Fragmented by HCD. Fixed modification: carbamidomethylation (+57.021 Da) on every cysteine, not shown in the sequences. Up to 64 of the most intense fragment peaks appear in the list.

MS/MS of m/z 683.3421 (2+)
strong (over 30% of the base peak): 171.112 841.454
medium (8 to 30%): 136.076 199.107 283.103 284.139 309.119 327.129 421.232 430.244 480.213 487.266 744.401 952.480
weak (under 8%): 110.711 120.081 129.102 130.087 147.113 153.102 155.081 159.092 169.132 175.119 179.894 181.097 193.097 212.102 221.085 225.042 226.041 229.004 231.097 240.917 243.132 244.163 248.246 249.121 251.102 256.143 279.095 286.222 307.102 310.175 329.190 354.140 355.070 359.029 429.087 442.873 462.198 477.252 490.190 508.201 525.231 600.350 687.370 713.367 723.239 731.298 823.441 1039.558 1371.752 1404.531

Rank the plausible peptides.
{"(pyro)-QTNPTPGSLGPWK": 0.99}

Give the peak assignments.
129.102 (y1-H2O); 130.087 (y1-NH3); 147.113 (y1); 155.081 (internal PG); 159.092 (imm(W)); 171.112 (internal LG); 181.097 (internal PT-H2O); 199.107 (internal PT); 212.102 (internal NP); 256.143 (internal PW-CO); 284.139 (internal PW); 309.119 (b3-H2O); 327.129 (b3); 421.232 (y8(2+)); 430.244 (y3); 487.266 (y4); 508.201 (b5-NH3); 525.231 (b5); 600.350 (y5); 744.401 (y7); 823.441 (y8-H2O); 841.454 (y8); 1039.558 (y10)